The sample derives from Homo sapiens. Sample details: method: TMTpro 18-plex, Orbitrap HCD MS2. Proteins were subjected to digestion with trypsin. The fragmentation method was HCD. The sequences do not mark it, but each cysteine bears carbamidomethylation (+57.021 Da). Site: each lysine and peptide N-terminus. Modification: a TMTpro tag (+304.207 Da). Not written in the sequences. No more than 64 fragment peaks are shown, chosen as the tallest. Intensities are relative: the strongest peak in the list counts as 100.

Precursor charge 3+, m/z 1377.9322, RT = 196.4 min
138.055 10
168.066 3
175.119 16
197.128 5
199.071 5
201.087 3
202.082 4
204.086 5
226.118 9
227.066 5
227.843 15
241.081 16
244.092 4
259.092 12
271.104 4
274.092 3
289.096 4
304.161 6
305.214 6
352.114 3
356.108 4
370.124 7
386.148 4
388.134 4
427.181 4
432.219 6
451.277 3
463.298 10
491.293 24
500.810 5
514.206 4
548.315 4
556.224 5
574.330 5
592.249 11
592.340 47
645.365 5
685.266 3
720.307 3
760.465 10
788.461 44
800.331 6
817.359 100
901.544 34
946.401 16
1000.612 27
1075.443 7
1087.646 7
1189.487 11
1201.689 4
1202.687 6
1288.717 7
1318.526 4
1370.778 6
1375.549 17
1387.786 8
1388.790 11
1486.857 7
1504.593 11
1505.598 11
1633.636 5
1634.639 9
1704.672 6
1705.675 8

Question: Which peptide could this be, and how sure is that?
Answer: {"WTPVIVSNSVVS[Phospho]EEEEEEAEEGENEEPQCQER": "99%"}

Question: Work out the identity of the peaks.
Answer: y1 at 175.119 | internal PV at 197.128 | internal EA at 201.087 | internal SN at 202.082 | internal PQ at 226.118 | internal EE-H2O at 241.081 | internal EN at 244.092 | internal EE at 259.092 | internal QC at 289.096 | y2 at 304.161 | intact tag at 305.214 | internal EEE-H2O at 370.124 | internal PQC at 386.148 | internal EEE at 388.134 | y3 at 432.219 | a1 at 463.298 | b1 at 491.293 | internal PQCQ at 514.206 | b2-H2O at 574.330 | y4 at 592.249 | b2 at 592.340 | y5 at 720.307 | a4 at 760.465 | b4 at 788.461 | y6-NH3 at 800.331 | y6 at 817.359 | b5 at 901.544 | y7 at 946.401 | b6 at 1000.612 | y8 at 1075.443 | b7 at 1087.646 | y9 at 1189.487 | b8 at 1201.689 | b8 isotope at 1202.687 | b9 at 1288.717 | y10 at 1318.526 | y11 at 1375.549 | b10 at 1387.786 | b10 isotope at 1388.790 | b11 at 1486.857 | y12 at 1504.593 | y12 isotope at 1505.598 | y13 at 1633.636 | y13 isotope at 1634.639 | y14 at 1704.672 | y14 isotope at 1705.675

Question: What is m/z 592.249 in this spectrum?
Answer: What appears at m/z 592.249 is y4, namely the last 4 residues (CQER), charge 1+.

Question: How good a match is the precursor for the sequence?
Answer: The error is 0.0 ppm relative to the theoretical m/z of 1377.9322.

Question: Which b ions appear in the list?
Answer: b1, b2, b4, b5, b6, b7, b8, b9, b10 and b11.